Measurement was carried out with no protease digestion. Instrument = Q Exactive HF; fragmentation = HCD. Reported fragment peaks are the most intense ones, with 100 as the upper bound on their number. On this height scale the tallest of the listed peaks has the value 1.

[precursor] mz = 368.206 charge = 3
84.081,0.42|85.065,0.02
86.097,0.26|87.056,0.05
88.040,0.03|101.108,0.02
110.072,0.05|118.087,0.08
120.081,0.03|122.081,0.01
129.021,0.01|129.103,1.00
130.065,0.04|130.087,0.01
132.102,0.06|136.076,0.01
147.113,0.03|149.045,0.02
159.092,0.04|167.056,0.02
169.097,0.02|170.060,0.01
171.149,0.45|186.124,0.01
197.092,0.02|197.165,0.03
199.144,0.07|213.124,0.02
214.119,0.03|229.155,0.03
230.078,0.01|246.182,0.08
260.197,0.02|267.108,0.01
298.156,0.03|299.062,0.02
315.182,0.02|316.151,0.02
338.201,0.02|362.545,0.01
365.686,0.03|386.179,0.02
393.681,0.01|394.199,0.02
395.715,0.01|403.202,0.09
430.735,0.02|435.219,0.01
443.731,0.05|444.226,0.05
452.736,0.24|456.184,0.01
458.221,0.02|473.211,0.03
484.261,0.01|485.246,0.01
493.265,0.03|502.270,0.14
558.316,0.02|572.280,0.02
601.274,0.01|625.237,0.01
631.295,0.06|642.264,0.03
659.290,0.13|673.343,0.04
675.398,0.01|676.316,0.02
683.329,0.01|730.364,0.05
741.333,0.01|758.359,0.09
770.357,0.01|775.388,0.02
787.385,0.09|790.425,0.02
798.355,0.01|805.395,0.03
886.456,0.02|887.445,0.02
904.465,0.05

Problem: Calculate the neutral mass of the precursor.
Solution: 1101.596 Da = 3 × (m/z − 1.00728).

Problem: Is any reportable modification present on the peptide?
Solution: The answer is no.

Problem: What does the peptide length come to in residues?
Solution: Peptide length = 9 residues.

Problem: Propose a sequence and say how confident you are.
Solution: VVNDRSWKV
Reliability: 0.99

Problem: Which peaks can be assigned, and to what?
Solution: 118.09 [y1], 246.18 [y2], 675.40 [y5], 338.20 [y5++], 790.43 [y6], 395.72 [y6++], 904.47 [y7], 452.74 [y7++], 502.27 [y8++], 199.14 [b2], 493.27 [b8++], 229.16 [y2-NH3], 886.46 [y7-H2O], 887.45 [y7-NH3], 443.73 [y7-H2O++], 444.23 [y7-NH3++], 484.26 [b8-H2O++], 171.15 [a2], 386.18 [internal NDR], 473.21 [internal NDRS], 485.25 [internal VNDR], 558.32 [internal RSWK], 84.08 [imm K-NH3], 87.06 [imm N], 88.04 [imm D], 101.11 [imm K], 159.09 [imm W]

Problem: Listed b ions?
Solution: b2 and b8.

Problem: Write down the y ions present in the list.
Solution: y1, y2, y5, y6, y7 and y8.

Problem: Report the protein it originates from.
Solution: Protein MIX23 (MIX23, Q4VC31), residues 121 to 129.

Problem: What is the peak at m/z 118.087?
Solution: For m/z 118.087, the assignment is y1: the last residue (V), charge 1+.